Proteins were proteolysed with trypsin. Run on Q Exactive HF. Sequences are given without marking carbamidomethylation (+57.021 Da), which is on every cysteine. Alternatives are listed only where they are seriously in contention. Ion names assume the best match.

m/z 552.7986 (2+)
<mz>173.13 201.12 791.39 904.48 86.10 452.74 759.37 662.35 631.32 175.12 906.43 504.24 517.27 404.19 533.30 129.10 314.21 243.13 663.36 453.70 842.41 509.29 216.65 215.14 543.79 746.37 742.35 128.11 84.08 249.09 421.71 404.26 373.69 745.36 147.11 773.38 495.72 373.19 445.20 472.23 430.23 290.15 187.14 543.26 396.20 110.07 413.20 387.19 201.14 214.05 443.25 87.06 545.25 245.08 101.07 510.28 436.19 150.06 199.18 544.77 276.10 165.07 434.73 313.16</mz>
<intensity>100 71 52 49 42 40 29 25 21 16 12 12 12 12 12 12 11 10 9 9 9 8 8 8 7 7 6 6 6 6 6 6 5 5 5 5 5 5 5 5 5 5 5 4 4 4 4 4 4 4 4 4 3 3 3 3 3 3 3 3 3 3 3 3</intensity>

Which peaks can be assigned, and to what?
147.11 is y1, 404.26 is y3, 533.30 is y4, 662.35 is y5, 791.39 is y6, 396.20 is y6^2+, 904.48 is y7, 452.74 is y7^2+, 509.29 is y8^2+, 201.12 is b2, 314.21 is b3, 443.25 is b4, 129.10 is y1-H2O, 773.38 is y6-H2O, 387.19 is y6-H2O^2+, 173.13 is a2, 543.79 is parent-H2O^2+, 215.14 is LE-CO internal, 243.13 is LE internal, 84.08 is Imm-K-NH3, 86.10 is Imm-L/I

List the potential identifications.
SLLEEERTK
Confidence: very strong
Likely also present: VTM(+15.99)QNLNDR, charge 2, m/z 553.77; its peaks: 175.12 is y1, 290.15 is y2, 404.19 is y3, 517.27 is y4, 631.32 is y5, 759.37 is y6